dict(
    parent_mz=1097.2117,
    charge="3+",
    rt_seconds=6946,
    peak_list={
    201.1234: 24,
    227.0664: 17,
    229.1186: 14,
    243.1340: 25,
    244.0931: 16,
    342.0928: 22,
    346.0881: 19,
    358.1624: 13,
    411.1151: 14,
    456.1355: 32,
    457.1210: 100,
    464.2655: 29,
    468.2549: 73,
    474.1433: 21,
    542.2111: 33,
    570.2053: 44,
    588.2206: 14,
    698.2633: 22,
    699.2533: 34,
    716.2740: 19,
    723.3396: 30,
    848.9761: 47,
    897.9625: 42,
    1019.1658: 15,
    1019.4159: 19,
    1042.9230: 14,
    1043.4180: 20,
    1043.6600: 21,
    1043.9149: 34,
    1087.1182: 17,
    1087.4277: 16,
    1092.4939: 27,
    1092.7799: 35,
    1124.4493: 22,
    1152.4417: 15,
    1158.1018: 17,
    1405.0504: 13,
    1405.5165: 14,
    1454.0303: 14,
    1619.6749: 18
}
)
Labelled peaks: y15^2+ 897.9625, y15-98^2+ 848.9761
What it could be:
1. INHTVILDDPFDDPPDLLIPDR[Label:13C(6)]S[Phospho]PEPTR[Label:13C(6)] [weak, 40%]
2. INHTVILDDPFDDPPDLLIPDR[Label:13C(6)]SPEPT[Phospho]R[Label:13C(6)] [very weak, 15%]
3. another sequence or form [weak, 45%]
Too few site-determining ions to place the modification firmly.
Neutral mass: 3288.613 Da

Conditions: Sample organism: Homo sapiens. Proteolysis: trypsin. The fragmentation method was HCD, and the measurements were made on Q Exactive HF-X.